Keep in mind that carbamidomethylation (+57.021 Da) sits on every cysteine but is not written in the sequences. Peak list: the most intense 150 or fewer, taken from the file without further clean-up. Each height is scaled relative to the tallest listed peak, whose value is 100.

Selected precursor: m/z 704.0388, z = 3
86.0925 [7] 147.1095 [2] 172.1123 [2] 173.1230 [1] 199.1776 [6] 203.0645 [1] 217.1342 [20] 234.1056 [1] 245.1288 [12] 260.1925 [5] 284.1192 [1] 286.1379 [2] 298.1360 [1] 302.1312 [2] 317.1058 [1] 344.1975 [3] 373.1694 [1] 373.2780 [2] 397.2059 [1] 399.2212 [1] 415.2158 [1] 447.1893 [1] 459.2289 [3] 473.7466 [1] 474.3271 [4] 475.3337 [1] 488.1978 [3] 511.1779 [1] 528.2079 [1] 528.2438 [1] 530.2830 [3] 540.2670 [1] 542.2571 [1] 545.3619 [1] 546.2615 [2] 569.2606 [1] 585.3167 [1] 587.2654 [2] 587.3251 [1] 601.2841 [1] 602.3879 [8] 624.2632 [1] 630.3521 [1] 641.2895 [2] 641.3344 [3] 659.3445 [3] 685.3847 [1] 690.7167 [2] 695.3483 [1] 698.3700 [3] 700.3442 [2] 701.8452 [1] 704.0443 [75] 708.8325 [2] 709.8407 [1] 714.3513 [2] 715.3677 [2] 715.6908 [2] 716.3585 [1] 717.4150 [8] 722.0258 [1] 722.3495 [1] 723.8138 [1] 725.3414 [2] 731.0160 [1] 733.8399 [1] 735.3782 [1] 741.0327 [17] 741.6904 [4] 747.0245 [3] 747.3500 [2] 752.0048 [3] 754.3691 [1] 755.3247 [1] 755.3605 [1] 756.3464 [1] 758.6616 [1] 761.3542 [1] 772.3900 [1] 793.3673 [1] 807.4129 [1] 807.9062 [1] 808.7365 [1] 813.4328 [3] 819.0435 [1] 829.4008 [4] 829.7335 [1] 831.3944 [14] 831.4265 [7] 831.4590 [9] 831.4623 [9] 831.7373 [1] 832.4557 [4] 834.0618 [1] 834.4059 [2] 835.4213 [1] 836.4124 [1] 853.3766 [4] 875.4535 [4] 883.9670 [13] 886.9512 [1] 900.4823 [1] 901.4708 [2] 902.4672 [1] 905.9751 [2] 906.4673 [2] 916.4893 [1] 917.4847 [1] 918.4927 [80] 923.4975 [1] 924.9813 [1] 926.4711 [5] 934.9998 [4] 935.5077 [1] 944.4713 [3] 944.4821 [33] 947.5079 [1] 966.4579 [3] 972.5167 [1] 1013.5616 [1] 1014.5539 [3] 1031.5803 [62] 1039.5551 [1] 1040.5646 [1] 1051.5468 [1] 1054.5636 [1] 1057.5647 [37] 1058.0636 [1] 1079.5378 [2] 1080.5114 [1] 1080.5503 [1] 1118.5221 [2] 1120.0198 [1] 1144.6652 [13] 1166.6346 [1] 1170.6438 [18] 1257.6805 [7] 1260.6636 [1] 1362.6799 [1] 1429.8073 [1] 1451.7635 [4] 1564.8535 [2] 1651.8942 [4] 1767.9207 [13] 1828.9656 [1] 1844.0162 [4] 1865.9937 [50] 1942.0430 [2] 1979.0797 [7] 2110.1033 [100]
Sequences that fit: {"MLVDSIGDIIISNDGATILK, carrying a sodium ion in place of a proton (+21.982 Da) at an undetermined site": "fairly high"}
Source protein: Thermosome subunit alpha (CPM_1359, A0A1N5VEY8)
Neutral mass: 2109.095 Da
Explained peaks: 203.06 (internal DS) | 217.13 (a2) | 245.13 (b2) | 260.19 (y2) | 344.20 (b3) | 373.17 (internal DSIG) | 373.28 (y3) | 459.23 (b4) | 474.33 (y4) | 475.33 (y4 iso1) | 528.24 (b5-H2O) | 545.36 (y5) | 546.26 (b5) | 602.39 (y6) | 641.33 (b6-H2O) | 659.34 (b6) | 698.37 (precursor-NH3^3+) | 704.04 (precursor^3+) | 716.36 (b7) | 717.42 (y7) | 813.43 (y8-H2O) | 831.46 (y8) | 832.46 (y8 iso1) | 853.38 (b8) | 875.45 (y17-NH3^2+) | 883.97 (y17^2+) | 900.48 (y9-H2O) | 901.47 (y9-NH3) | 902.47 (y9-NH3 iso1) | 918.49 (y9) | 924.98 (y18-NH3^2+) | 966.46 (b9) | 1013.56 (y10-H2O) | 1014.55 (y10-NH3) | 1031.58 (y10) | 1051.55 (a10) | 1079.54 (b10) | 1080.55 (b10 iso1) | 1144.67 (y11) | 1451.76 (y14) | 1564.85 (y15) | 1651.89 (y16) | 1865.99 (y18) | 1979.08 (y19) | 2110.10 (precursor)

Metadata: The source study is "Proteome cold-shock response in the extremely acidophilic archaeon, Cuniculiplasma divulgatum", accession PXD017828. The sample comes from Cuniculiplasma divulgatum. Sample details: strain: S5 (JCM 30642T); material: cells; medium: modified DSMZ medium 88. The digestion used trypsin.